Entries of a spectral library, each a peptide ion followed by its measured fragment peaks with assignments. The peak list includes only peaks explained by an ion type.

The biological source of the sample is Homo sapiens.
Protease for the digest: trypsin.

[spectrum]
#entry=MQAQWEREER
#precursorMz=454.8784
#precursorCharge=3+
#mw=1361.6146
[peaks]
104.05 : 100.0 "immonium M"
552.26 : 90.6 "y(8)++"
616.29 : 52.0 "y(9)++"
607.78 : 47.9 "y(9)-NH3++"
175.12 : 25.3 "y(1)"
304.16 : 19.8 "y(2)"
101.07 : 11.5 "immonium Q"
607.29 : 10.0 "y(9)-H2O++"
243.08 : 8.0 "b(2)-NH3"
260.11 : 7.8 "b(2)"
295.16 : 7.5 "y(4)++"
452.72 : 7.1 "y(6)++"
516.75 : 7.0 "y(7)++"
200.10 : 6.4 "internal QA"
Match confidence: almost certain

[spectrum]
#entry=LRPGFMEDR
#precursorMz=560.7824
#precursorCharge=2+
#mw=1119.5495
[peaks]
253.17 : 100.0 "b(2)-NH3"
175.12 : 88.9 "y(1)"
851.37 : 85.8 "y(7)"
86.10 : 84.4 "immonium L/I"
290.15 : 57.2 "y(2)"
270.19 : 44.7 "b(2)"
426.19 : 33.9 "y(7)++"
946.45 : 29.7 "b(8)"
120.08 : 28.6 "immonium F"
831.42 : 26.4 "b(7)"
112.09 : 9.5 "immonium R-NH3"
803.43 : 8.5 "a(7)"
754.31 : 8.2 "y(6)"
495.72 : 7.9 "y(8)-NH3++"
273.12 : 7.5 "y(2)-NH3"
504.24 : 7.2 "y(8)++"
Match confidence: almost certain